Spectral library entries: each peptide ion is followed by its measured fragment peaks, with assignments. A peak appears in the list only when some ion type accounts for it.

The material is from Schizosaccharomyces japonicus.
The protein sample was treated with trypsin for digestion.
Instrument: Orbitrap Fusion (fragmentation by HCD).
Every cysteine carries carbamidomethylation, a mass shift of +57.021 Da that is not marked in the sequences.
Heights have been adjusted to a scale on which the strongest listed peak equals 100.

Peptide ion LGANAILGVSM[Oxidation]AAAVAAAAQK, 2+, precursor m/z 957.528
171.1132 6 b2
299.1715 10 internal NAI
314.1451 13 internal GANA
346.2094 11 y3
356.1928 13 b4
399.2338 16 y4-H2O
410.2031 36 b5-NH3
417.2457 19 y4
427.2298 58 b5
488.2819 15 y5
512.3201 22 a6
523.2891 50 b6-NH3
540.3131 48 b6
559.3185 32 y6
625.4028 11 a7
636.3728 25 b7-NH3
653.3940 15 b7
658.3862 13 y7
710.4203 7 b8
729.4249 15 y8
792.4622 12 b9-NH3
800.4639 19 y9
809.4857 15 b9
871.5057 13 y10
1018.5308 13 y11
1019.5358 15 y11 13C
1041.5753 24 y12-CH4SO
1105.5636 63 y12
1197.6560 25 y14-CH4SO
1204.6283 14 y13
1261.6566 100 y14
1310.7345 20 y15-CH4SO
1374.7408 34 y15
1375.7399 46 y15 13C
Estimated confidence: 0.99

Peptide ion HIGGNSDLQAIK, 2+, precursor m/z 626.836
110.0708 11 immonium H
129.1020 3 y1-H2O
130.0859 2 y1-NH3
147.1123 4 y1
223.1548 36 a2
229.1180 2 internal DL
251.1498 25 b2
260.1969 5 y2
290.1581 2 b3-H2O
313.1855 2 internal LQA
331.2329 5 y3
397.6924 4 b8^2
459.2919 3 y4
461.7199 3 b9^2
497.2398 4 b10^2
558.3088 1 y11^2
572.3767 9 y5
617.8364 3 precursor-H2O^2
618.3268 5 precursor-NH3^2
681.2943 14 b7
687.3978 2 y6
774.4314 3 y7
794.3790 7 b8
922.4337 7 b9
945.4957 5 y9
985.4942 3 y10-NH3
993.4717 20 b10
1002.5186 100 y10
1106.5505 7 b11
1115.6002 19 y11
Estimated confidence: 0.99

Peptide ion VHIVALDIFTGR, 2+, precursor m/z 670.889
110.0716 2 immonium H
120.0803 2 immonium F
209.1391 5 a2
223.1544 3 internal HI-CO
237.1339 59 b2
251.1492 6 internal HI
333.1878 2 y3
350.2183 45 b3
449.2834 10 b4
480.2579 4 y4
520.3246 6 b5
593.3412 19 y5
621.3541 22 y11^2
633.4093 3 b6
708.3665 15 y6
748.4407 3 b7
821.4507 20 y7
892.4883 50 y8
974.5305 2 y9-NH3
991.5555 99 y9
1104.6398 100 y10
Estimated confidence: 0.99